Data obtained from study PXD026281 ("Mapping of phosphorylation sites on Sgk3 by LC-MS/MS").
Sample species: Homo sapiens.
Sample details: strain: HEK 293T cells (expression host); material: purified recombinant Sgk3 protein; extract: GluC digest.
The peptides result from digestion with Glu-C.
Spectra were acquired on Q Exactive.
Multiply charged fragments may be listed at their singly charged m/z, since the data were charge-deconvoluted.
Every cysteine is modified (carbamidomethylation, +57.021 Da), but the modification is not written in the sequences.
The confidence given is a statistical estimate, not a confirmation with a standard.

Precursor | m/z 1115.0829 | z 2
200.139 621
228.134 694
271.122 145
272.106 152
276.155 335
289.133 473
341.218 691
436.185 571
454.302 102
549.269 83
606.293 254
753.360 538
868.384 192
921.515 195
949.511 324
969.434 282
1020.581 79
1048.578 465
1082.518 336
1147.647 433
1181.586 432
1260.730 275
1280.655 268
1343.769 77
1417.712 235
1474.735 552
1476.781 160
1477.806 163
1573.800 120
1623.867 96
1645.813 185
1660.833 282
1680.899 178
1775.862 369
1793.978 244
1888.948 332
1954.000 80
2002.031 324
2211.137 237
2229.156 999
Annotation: 276.155 is y2 +KE, 436.185 is y3 +C, 549.269 is y4 +L, 606.293 is y5 +G, 753.360 is y6 +F, 868.384 is y7 +D, 969.434 is y8 +T, 1082.518 is y9 +L, 1181.586 is y10 +V, 1280.655 is y11 +V, 1417.712 is y12 +H, 1474.735 is y13 +G, 1573.800 is y14 +V, 1660.833 is y15 +S, 1775.862 is y16 +D, 1888.948 is y17 +L, 2002.031 is y18 +L, 228.134 is b2 +NI, 341.218 is b3 +L, 454.302 is b4 +L, 949.511 is b9, 1048.578 is b10 +V, 1147.647 is b11 +V, 1260.730 is b12 +L, 1623.867 is b15 +TDF, 1680.899 is b16 +G, 1793.978 is b17 +L, 1954.000 is b18 +C, 1343.769 is b13-18, 200.139 is a2, 921.515 is a9, 1020.581 is a10, 2229.156 is parent, 289.133 is int CK
Best candidate: NILLDSVGHVVLTDFGLCKE, probability 99%
Modifications: only the fixed ones | Calculated monoisotopic mass: 2228.1511 Da | Backbone bonds with an ion: 17 of 19 | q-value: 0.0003 | Protein match: Serine/threonine-protein kinase Sgk3 (SGK3, Q96BR1) | Protein's organism: Homo sapiens | Order taken from the database: N1-I2, K19-E20